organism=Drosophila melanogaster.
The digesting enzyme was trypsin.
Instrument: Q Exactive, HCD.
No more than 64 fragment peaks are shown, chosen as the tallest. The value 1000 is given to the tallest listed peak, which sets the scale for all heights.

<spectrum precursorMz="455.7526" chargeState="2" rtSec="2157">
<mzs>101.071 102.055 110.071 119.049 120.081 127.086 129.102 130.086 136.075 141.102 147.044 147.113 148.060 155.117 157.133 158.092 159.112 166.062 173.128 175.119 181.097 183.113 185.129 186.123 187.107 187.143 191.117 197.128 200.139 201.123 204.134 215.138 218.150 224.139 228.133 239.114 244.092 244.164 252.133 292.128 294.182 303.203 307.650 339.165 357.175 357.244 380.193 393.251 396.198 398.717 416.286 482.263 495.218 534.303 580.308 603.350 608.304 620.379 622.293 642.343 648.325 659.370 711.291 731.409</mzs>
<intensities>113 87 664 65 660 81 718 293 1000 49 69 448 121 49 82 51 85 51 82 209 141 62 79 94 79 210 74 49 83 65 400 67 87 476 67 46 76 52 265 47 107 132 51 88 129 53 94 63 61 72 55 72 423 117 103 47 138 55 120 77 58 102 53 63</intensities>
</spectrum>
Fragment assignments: no assignments
Ranked matches: no confident match